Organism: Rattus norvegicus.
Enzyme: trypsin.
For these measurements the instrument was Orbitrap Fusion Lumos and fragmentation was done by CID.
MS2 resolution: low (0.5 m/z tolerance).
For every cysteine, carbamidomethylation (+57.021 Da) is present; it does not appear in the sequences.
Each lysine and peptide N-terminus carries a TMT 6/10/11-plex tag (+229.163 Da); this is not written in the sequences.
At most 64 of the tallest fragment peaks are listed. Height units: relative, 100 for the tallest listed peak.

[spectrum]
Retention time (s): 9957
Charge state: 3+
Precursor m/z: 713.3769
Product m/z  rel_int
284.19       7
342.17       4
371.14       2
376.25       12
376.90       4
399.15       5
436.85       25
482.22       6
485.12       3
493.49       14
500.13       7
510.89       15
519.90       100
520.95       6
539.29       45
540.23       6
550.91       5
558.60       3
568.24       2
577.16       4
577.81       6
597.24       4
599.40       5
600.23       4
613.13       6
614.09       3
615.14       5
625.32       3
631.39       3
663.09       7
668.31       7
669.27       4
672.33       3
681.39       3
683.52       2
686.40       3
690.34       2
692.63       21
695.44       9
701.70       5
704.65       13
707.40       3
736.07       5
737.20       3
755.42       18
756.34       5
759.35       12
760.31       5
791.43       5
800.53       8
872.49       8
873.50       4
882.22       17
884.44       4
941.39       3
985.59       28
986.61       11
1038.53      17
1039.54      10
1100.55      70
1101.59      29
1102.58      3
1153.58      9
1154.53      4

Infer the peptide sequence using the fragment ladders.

The neutral mass is 2137.109 Da for the 3+ precursor at m/z 713.3769.

With water plus a proton (19.018) as the starting point, the y ladder from the C-terminus reads:
y1 376.25: +357.23 = K(+229.16)
y2 539.29: +163.04 = Y
y3 668.31: +129.02 = E
y4 755.42: +87.11 = S
y5 884.44: +129.02 = E
y6 941.39: +56.95 = G
y7 1038.53: +97.14 = P
y8 1153.58: +115.05 = D
Going from the last y ion to the whole peptide (MH+): 984.54 = unidentified residues

Reading from the N-terminal end, the b series starts at a proton (1.007):
b? 631.39: +630.38 = unidentified residues
b? 759.35: +127.96 = Q
b? 872.49: +113.14 = L/I
b? 985.59: +113.10 = L/I
b? 1100.55: +114.96 = D

That gives [gap 630.38]QLLDPGESEYK; these steps do not settle the rest. L is written for L/I.

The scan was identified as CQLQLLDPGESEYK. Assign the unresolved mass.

(+229.16)-C(+57.02)QL weighs 630.336, for the gap of 630.38.
Peptide mass: 2137.113 Da (calculated).

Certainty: almost certain
What each peak is: 376.25 -> y1, 539.29 -> y2, 668.31 -> y3, 755.42 -> y4, 884.44 -> y5, 941.39 -> y6, 1038.53 -> y7, 519.90 -> y7²⁺, 1153.58 -> y8, 690.34 -> y10²⁺, 631.39 -> b3, 759.35 -> b4, 872.49 -> b5, 436.85 -> b5²⁺, 985.59 -> b6, 493.49 -> b6²⁺, 1100.55 -> b7, 550.91 -> b7²⁺, 599.40 -> b8²⁺, 692.63 -> b10²⁺, 800.53 -> b12²⁺, 882.22 -> b13²⁺, 510.89 -> y7-H2O²⁺, 791.43 -> b12-H2O²⁺, 540.23 -> y2 13C, 756.34 -> y4 13C, 760.31 -> b4 13C, 873.50 -> b5 13C, 986.61 -> b6 13C, 1039.54 -> y7 13C, 1101.59 -> b7 13C, 1154.53 -> y8 13C